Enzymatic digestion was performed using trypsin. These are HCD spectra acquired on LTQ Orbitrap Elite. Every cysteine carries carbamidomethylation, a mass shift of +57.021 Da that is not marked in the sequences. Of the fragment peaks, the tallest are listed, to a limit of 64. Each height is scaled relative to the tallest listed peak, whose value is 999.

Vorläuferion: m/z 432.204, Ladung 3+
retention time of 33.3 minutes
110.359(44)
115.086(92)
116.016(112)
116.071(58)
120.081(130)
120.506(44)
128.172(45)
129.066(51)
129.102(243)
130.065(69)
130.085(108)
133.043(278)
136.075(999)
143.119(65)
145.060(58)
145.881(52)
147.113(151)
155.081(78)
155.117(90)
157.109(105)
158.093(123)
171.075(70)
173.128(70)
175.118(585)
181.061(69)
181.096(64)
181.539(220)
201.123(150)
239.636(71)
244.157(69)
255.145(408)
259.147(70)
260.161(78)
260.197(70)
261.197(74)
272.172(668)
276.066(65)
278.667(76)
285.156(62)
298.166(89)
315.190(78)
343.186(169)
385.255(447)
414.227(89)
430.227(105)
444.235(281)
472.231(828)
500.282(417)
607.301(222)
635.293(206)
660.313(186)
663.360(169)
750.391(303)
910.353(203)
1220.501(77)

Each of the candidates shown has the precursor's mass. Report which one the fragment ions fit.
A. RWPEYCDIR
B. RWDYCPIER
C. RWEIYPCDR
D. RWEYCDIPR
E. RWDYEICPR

RWEYCDIPR (D).

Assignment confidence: firm
Interpreted peaks:
| m/z | ion |
|---|---|
| 175.118 | y1+ |
| 272.172 | y2+ |
| 385.255 | y3+ |
| 500.282 | y4+ |
| 660.313 | y5+ |
| 343.186 | b2+ |
| 472.231 | b3+ |
| 635.293 | b4+ |
| 910.353 | b6+ |
| 157.109 | y1-H2O+ |
| 158.093 | y1-NH3+ |
| 255.145 | y2-NH3+ |
| 315.190 | a2+ |
| 444.235 | a3+ |
| 607.301 | a4+ |
| 276.066 | internal CD |
| 133.043 | Imm-C(cam) |
| 136.075 | Imm-Y |